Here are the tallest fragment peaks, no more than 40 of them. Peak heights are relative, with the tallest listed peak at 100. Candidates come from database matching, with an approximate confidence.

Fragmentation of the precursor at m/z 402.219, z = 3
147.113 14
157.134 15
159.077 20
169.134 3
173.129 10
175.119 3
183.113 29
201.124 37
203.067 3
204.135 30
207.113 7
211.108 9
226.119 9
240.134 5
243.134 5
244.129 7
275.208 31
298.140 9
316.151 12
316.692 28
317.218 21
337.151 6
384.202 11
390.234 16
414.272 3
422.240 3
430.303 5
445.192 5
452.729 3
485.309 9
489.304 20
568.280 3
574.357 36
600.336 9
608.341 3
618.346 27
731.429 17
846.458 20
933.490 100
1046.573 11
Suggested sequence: SAISDIEVDKK
Certainty: 99%
Alternative assignments: none
PTMs: none; Chemical formula: C51H89N13O20; Theoretical neutral mass: 1203.6347 Da; Intensity explained: 65%; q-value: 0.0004; From protein: Valine--tRNA ligase (Vars1, Q9Z1Q9); Residues: 482-492; Measured neutral mass: 1203.635 Da; Termini: one end was not made by the enzyme; Order not shown by the fragments: S1-A2
Peaks accounted for:
147.113 14 y1
157.134 15 ?
159.077 20 b2
169.134 3 ?
173.129 10 internal IS-CO
175.119 3 ?
183.113 29 internal IS-H2O
201.124 37 internal IS
203.067 3 internal SD
204.135 30 ?
207.113 7 ?
211.108 9 ?
226.119 9 ?
240.134 5 ?
243.134 5 internal IE
244.129 7 internal DK
275.208 31 y2
298.140 9 internal ISD-H2O
316.151 12 internal ISD
316.692 28 ?
317.218 21 ?
337.151 6 ?
384.202 11 ?
390.234 16 y3
414.272 3 ?
422.240 3 ?
430.303 5 ?
445.192 5 internal SDIE
452.729 3 ?
485.309 9 ?
489.304 20 y4
568.280 3 ?
574.357 36 ?
600.336 9 y5-H2O
608.341 3 ?
618.346 27 y5
731.429 17 y6
846.458 20 y7
933.490 100 y8
1046.573 11 y9

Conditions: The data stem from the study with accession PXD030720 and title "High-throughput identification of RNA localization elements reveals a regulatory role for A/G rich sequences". The biological source of the sample is Mus musculus. Sample details: material: RNA pull-down eluate from differentiated neuronal cell lysate; extract: desthiobiotinylated RNA affinity purification. Proteolytic enzyme: trypsin. The instrument in this experiment was Q Exactive HF. These are deconvoluted peaks, so an ion of higher charge, the precursor included, can appear at its 1+ m/z.